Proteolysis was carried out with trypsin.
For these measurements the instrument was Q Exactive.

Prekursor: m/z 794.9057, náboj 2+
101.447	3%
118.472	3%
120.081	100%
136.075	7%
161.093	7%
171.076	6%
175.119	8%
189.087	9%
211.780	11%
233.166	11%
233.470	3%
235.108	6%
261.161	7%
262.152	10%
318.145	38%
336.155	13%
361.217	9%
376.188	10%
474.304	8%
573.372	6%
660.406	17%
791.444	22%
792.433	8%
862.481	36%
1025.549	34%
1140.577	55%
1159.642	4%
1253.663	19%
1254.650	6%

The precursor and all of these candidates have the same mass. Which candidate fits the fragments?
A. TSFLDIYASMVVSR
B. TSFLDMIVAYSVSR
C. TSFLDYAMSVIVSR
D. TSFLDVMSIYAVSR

The answer is C. b and y ions matched: 8 for A, 8 for B, 13 for C and 8 for D.

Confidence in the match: very strong, 99%
Marked peaks: 120.08 is F immonium | 136.08 is Y immonium | 161.09 is a2 | 171.08 is b2-H2O | 175.12 is y1 | 189.09 is b2 | 233.17 is int(FL-CO) | 235.11 is int(SF) | 261.16 is int(FL) | 262.15 is y2 | 318.15 is b3-H2O | 336.16 is b3 | 361.22 is y3 | 376.19 is int(FLD) | 474.30 is y4 | 573.37 is y5 | 660.41 is y6 | 791.44 is y7 | 862.48 is y8 | 1025.55 is y9 | 1140.58 is y10 | 1253.66 is y11